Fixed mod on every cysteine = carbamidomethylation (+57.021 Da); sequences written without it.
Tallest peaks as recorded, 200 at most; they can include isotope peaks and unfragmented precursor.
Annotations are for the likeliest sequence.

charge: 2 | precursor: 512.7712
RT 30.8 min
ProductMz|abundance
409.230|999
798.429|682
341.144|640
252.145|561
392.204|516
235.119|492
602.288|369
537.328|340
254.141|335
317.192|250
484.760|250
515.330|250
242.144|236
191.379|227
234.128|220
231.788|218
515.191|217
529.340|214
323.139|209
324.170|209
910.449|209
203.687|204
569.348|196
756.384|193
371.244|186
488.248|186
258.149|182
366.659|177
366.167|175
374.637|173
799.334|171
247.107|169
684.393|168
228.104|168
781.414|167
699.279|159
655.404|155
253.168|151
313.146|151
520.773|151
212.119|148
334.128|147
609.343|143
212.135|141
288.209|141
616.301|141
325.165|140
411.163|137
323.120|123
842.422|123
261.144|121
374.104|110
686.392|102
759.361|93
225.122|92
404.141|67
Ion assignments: 313.146 [a_3], 323.139 [b_3-H2O], 341.144 [b_3], 392.204 [y_3-NH3], 409.230 [y_3], 537.328 [y_4], 616.301 [b_5], 684.393 [y_5], 781.414 [y_6-NH3], 798.429 [y_6], 910.449 [y_7-NH3]
Likeliest peptide: PENFKPHR (95%)
Theoretical neutral mass: 1023.5250 Da | Mass error: +2.8 ppm | Cleavages seen: 4 of 7 | Measured neutral mass: 1023.528 Da

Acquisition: The sample analysed here came from Arabidopsis thaliana. Proteolytic enzyme: trypsin. The experiment used maXis as its mass spectrometer.